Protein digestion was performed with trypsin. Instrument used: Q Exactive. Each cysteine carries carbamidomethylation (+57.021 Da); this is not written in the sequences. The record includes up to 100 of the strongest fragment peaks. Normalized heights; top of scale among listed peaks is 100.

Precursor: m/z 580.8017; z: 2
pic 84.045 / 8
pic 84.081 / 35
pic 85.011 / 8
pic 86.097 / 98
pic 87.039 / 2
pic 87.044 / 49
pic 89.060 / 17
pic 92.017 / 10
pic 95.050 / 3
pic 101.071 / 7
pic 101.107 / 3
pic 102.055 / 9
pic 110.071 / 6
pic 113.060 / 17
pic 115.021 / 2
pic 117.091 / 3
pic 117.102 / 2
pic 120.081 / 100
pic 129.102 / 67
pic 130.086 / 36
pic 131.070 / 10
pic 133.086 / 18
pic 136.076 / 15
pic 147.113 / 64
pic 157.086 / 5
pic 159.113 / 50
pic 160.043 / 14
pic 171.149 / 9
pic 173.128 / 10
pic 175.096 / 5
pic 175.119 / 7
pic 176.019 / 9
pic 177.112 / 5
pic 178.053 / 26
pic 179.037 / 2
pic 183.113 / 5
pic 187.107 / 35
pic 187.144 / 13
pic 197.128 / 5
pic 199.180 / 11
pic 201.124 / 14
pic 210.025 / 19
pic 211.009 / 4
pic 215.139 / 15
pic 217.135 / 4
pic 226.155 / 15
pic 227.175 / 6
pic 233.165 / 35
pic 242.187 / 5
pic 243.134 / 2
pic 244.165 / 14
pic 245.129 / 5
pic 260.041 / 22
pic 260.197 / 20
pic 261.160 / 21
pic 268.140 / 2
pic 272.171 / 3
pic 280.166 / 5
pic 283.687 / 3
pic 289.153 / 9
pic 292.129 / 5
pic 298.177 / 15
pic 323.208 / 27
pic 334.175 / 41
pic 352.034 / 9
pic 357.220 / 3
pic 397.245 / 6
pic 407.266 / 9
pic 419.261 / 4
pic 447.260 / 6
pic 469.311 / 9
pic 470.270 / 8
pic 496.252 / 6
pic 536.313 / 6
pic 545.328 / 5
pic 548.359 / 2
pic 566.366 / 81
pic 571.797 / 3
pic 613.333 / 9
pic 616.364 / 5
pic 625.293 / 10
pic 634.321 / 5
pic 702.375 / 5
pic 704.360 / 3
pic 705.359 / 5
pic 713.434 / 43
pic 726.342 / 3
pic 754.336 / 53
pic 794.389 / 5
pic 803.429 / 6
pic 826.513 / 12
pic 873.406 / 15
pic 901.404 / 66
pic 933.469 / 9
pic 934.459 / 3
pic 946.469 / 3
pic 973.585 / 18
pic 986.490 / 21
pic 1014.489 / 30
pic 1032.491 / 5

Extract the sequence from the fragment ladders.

The precursor's neutral mass is 1159.589 Da, given m/z 580.8017 and charge 2+.

Start at 19.018 (water plus a proton) and follow the y series from the C-terminus:
y1 147.113: +128.095 = K
y2 260.197: +113.084 = L/I
y3 407.266: +147.069 = F
y4 536.313: +129.047 = E
y6 794.389: +258.076 = tentatively E + E
End of the y ladder to MH+: 366.21 = an unassigned stretch

b ladder as read from the N-terminus, with a proton (1.007) as the base:
b? 268.140: +267.133 = an unassigned stretch
b? 496.252: +228.112 = a gap consistent with D + L/I, or E + V, or M + P
b? 625.293: +129.041 = E
b? 754.336: +129.043 = E
b? 901.404: +147.068 = F
b? 1014.489: +113.085 = L/I
From the final b ion to the whole peptide (MH+ minus water): 128.10 = K

Joining the ladders at b 268.140 and y 794.389: 99.07 = V
Joining the ladders at b 496.252 and y 794.389: 129.04 = E

From these steps alone: {267.133}VEEEFLK. Leu and Ile weigh the same, so both are written L.

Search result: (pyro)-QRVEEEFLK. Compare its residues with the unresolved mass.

- (pyro)-QR: calculated 267.133, observed 267.133
Calculated mass 1159.587 Da; observed 1159.589 Da.

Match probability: 99%
Matched peaks: 84.045: a1, 84.081: immonium K-NH3, 86.097: immonium L/I, 101.071: immonium Q, 101.107: immonium K, 102.055: immonium E, 120.081: immonium F, 129.102: y1-H2O, 130.086: y1-NH3, 147.113: y1, 242.187: y2-H2O, 260.197: y2, 268.140: b2, 407.266: y3, 496.252: b4, 536.313: y4, 571.797: p-H2O++, 625.293: b5, 726.342: a6, 754.336: b6, 794.389: y6, 873.406: a7, 901.404: b7, 986.490: a8, 1014.489: b8